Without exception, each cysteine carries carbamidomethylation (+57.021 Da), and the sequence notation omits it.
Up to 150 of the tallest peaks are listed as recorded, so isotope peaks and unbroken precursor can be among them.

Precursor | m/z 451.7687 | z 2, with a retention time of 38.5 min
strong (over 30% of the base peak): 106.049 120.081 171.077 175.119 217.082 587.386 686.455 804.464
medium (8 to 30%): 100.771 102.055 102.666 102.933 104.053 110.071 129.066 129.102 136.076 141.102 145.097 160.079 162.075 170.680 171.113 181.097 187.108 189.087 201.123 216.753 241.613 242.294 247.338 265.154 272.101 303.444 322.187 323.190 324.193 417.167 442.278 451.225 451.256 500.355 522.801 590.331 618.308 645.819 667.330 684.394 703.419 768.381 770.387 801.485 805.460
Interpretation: TDVSLVLR, probability 0.99
Modified residues: none
Calculated mass: 901.5233 Da
Error: -0.5 ppm
Matched intensity: 32%
Bond coverage: 5 of 7
Organism: Mycobacterium tuberculosis
Measured neutral mass: 901.523 Da
Order taken from the database: L5-L7
Fragment ions: 175.12 = y_1 | 500.36 = y_4 | 587.39 = y_5 | 686.46 = y_6 | 801.49 = y_7 | 217.08 = b_2 | 189.09 = a_2

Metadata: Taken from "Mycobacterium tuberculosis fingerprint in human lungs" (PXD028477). The study covers Homo sapiens and Mycobacterium tuberculosis H37Rv. Sample conditions: material: exhaled breath condensate; extract: total protein, trypsin digest. Cleavage enzyme: trypsin. The data come from Q Exactive HF-X.